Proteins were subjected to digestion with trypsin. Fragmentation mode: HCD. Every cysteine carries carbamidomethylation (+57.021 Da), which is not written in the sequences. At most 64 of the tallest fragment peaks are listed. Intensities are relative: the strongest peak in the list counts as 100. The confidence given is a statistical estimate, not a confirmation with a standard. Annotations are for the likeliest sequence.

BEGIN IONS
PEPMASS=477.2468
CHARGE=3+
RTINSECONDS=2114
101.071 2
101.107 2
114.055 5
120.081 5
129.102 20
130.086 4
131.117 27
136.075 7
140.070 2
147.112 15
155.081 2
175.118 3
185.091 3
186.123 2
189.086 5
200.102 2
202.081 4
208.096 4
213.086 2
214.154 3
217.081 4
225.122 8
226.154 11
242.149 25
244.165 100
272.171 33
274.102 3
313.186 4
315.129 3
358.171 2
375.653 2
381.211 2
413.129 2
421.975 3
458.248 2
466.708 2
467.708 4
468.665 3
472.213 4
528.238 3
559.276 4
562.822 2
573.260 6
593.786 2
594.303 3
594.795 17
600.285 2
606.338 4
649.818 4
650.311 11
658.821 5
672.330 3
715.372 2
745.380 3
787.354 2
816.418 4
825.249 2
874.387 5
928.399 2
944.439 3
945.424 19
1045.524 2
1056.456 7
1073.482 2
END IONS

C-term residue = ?
Lysine, i.e. K.

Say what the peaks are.
y(1) at 147.112; y(2) at 244.165; y(7) at 816.418; y(8)++ at 458.248; y(10)++ at 559.276; y(11)++ at 594.795; y(12)++ at 658.821; b(2) at 242.149; b(3) at 313.186; b(11)++ at 593.786; y(1)-H2O at 129.102; y(1)-NH3 at 130.086; y(2)-H2O at 226.154; y(12)-H2O++ at 649.818; y(12)-NH3++ at 650.311; b(2)-NH3 at 225.122; a(2) at 214.154; int DP-CO at 185.091; int QA at 200.102; int DP at 213.086; int ASN(+0.98) at 274.102; int KND at 358.171; int NKND at 472.213; Q immonium at 101.071; K immonium at 101.107

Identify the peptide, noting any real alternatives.
LQASN(+0.98)VTNKNDPK (confidence 0.99)

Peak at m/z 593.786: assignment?
Peak at m/z 593.786, assigned b(11)++: the first 11 residues (LQASNVTNKND), charge 2+.

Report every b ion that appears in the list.
b2, b3 and b11.

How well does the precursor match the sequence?
The expected m/z is 477.2476, making the error -1.6 ppm.